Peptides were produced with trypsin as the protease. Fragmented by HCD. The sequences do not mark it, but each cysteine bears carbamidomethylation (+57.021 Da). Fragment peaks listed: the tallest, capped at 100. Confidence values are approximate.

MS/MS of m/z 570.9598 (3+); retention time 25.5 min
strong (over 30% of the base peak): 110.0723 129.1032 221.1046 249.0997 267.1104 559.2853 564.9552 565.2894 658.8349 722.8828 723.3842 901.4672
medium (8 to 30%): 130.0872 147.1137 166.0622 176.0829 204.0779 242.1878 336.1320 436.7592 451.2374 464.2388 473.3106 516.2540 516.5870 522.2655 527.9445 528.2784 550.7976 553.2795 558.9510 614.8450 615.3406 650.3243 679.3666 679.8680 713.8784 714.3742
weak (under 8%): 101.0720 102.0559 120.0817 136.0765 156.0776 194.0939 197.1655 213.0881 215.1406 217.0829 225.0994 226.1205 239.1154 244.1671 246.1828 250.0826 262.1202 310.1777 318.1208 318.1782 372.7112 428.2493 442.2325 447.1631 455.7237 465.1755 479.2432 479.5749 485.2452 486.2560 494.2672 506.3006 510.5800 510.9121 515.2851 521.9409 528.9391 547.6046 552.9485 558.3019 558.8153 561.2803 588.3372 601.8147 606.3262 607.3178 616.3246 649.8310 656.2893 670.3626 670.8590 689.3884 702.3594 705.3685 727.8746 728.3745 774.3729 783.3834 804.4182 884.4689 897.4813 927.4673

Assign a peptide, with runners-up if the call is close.
#1 EHSELQDRLERGNK, 0.99

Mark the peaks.
Imm-Q 101.0720
a1 102.0559
Imm-H 110.0723
y1-H2O 129.1032
y1-NH3 130.0872
y1 147.1137
a2 239.1154
b2-H2O 249.0997
b2 267.1104
y3 318.1782
b3-H2O 336.1320
y7-NH3++ 428.2493
y7++ 436.7592
b4-H2O 465.1755
y13+++ 527.9445
y13+++ isotope 528.2784
y9++ 558.3019
p-H2O+++ 564.9552
p-H2O+++ isotope 565.2894
y10-NH3++ 606.3262
y10++ 614.8450
y11-H2O++ 670.3626
y11-NH3++ 670.8590
y11++ 679.3666
y11++ isotope 679.8680
y12-H2O++ 713.8784
y12-NH3++ 714.3742
y12++ 722.8828
y12++ isotope 723.3842
b13-NH3++ 774.3729